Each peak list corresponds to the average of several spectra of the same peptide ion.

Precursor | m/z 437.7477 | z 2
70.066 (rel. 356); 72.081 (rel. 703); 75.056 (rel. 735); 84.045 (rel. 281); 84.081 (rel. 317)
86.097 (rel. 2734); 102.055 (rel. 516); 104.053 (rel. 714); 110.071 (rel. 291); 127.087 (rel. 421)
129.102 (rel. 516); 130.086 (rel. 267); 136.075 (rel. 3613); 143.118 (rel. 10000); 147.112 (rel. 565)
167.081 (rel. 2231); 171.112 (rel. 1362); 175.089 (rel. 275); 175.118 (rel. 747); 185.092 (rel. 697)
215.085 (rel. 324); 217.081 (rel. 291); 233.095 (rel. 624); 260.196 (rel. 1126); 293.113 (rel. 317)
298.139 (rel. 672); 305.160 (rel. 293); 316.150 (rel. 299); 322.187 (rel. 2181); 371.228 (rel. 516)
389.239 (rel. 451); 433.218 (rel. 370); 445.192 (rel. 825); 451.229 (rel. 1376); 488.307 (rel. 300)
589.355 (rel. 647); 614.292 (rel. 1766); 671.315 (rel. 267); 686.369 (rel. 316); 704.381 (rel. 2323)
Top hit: GIDTVELK
Est. probability: 99%
Runners-up: none close
Mods: none | Calculated mass: 873.4807 Da | Matched intensity: 59% | Backbone bonds with an ion: 6 of 7 | Source protein: PTS system glucose-specific EIIA component (crr, P69783) | Position in protein: 93-100 | Protein's organism: Escherichia coli
Fragment assignments: 72.081 is imm. V; 84.045 is imm. E-H2O; 84.081 is imm. K-NH3; 86.097 is imm. L/I; 102.055 is imm. E; 129.102 is y1-H2O; 130.086 is y1-NH3; 143.118 is a2; 147.112 is y1; 171.112 is b2; 217.081 is DT internal; 260.196 is y2; 298.139 is DTV-H2O internal; 316.150 is DTV internal; 371.228 is y3-H2O; 389.239 is y3; 445.192 is DTVE internal; 488.307 is y4; 589.355 is y5; 686.369 is y6-H2O; 704.381 is y6

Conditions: Source organism: Escherichia coli. Fragmentation technique: HCD.